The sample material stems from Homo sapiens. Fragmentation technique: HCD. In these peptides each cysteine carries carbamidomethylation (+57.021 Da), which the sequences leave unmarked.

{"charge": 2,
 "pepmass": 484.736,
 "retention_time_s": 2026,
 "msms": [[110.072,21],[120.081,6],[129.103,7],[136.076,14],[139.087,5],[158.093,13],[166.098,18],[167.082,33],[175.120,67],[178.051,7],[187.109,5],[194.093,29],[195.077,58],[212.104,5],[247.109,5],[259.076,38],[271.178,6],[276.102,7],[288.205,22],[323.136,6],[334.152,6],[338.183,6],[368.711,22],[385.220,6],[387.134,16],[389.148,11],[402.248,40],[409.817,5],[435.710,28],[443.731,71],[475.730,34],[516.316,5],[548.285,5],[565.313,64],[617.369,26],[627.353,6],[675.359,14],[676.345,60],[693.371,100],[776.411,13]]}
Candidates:
1. QM[+15.9949]QYNLR [99%]
Modifications: oxidation on M2; Cleavages seen: 5 of 6; Species: Homo sapiens; Neutral mass: 967.457 Da
Peak annotations: immonium Y = 136.076 | y1-NH3 = 158.093 | y1 = 175.120 | b2-CH4SO = 212.104 | b2-NH3 = 259.076 | y2-NH3 = 271.178 | b2 = 276.102 | y2 = 288.205 | y3-NH3 = 385.220 | b3-NH3 = 387.134 | y3 = 402.248 | parent-H2O(2+) = 475.730 | y4-NH3 = 548.285 | y4 = 565.313 | y5-NH3 = 676.345 | y5 = 693.371 | y6-CH4SO = 776.411